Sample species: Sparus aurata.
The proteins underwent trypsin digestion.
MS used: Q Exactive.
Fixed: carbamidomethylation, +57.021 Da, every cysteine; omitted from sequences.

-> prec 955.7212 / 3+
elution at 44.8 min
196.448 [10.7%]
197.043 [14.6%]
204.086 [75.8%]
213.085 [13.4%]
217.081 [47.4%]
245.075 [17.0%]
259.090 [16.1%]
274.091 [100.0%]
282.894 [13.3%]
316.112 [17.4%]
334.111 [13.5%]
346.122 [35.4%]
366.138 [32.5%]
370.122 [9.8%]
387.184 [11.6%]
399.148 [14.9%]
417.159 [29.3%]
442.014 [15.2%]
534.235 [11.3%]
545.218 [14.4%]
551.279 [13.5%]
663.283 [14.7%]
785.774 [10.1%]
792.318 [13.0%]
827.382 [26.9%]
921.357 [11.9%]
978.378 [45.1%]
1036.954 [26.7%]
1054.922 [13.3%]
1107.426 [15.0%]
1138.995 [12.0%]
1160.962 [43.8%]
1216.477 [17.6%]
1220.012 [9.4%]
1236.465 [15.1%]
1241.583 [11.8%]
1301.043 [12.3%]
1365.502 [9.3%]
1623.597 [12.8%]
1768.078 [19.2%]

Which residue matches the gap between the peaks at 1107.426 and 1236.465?
A gap of 129.039 fits glutamate (E), residue mass 129.043.

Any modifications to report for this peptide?
The answer is no.

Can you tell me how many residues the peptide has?
The peptide has 24 residues.

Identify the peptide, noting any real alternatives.
TDEAQPDVKEEEEEEEGEEEEEEK
Assignment confidence: 99%
Close rivals: none close

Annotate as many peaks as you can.
b(2): 217.081
y(8): 978.378
y(19)²⁺: 1160.962
b(3): 346.122
b(4): 417.159
y(20)-NH3²⁺: 1216.477
int(DEA): 316.112
int(DE): 245.075
int(EE): 259.090
y(10): 1236.465
y(9): 1107.426
b(4)-H2O: 399.148
y(5): 663.283
b(5): 545.218
int(PD): 213.085
y(17)²⁺: 1054.922
y(6): 792.318
y(13): 1623.597
y(7): 921.357
y(3)-H2O: 387.184
y(4): 534.235
y(11): 1365.502

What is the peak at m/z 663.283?
The peak at m/z 663.283 is assigned to y(5), which represents the last 5 residues (EEEEK), charge 1+.

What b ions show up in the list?
b2, b3, b4 and b5.

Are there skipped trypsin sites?
Yes; the enzyme missed 1, after K9.